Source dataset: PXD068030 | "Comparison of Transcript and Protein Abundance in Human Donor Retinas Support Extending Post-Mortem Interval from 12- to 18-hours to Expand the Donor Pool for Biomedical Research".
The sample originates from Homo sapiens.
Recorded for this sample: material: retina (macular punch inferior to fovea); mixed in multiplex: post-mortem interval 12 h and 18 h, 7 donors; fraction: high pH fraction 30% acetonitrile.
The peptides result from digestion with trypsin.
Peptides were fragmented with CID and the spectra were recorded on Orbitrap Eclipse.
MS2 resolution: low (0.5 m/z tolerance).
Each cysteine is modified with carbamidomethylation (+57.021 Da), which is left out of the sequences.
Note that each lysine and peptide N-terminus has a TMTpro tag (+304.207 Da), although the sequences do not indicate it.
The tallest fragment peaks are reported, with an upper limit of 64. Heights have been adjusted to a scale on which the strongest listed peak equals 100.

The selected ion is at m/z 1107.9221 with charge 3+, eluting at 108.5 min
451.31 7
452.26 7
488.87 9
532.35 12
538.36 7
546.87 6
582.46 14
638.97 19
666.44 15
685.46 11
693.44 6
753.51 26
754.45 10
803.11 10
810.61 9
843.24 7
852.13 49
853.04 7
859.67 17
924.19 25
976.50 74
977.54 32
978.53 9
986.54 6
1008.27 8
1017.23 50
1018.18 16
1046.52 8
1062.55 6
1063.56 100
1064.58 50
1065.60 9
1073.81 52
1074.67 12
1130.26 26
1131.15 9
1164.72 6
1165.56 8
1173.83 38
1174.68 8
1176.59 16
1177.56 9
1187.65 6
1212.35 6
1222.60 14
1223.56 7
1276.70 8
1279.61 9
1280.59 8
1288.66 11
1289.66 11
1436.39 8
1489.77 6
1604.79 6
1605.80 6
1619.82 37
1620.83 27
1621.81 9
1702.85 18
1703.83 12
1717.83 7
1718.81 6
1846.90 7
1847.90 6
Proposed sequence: FTLSPEDQGPLDIEWLISPADNQK
ID confidence: 0.99
Mods: only the fixed ones
Chemical formula: C138[13C]14H235N31[15N]4O47
Monoisotopic mass: 3320.7426 Da
Explained intensity: 63%
Bond coverage: 12 of 23
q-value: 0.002
Neutral mass: 3320.744 Da
Peak assignments: 451.31 [y1]; 693.44 [y3]; 976.50 [y6]; 488.87 [y6++]; 1063.56 [y7]; 532.35 [y7++]; 1176.59 [y8]; 666.44 [b3]; 753.51 [b4]; 1222.60 [b8]; 1279.61 [b9]; 1489.77 [b11]; 1846.90 [b14]; 924.19 [b14++]; 1017.23 [b15++]; 1073.81 [b16++]; 1130.26 [b17++]; 1173.83 [b18++]; 1436.39 [b23++]; 1046.52 [y7-NH3]; 1164.72 [b18-H2O++]; 803.11 [b12++ or y11++]; 859.67 [y12++ or b13++]; 754.45 [b4 isotope]; 977.54 [y6 isotope]; 1064.58 [y7 isotope]; 1177.56 [y8 isotope]; 1223.56 [b8 isotope]; 1280.59 [b9 isotope]; 1847.90 [b14 isotope]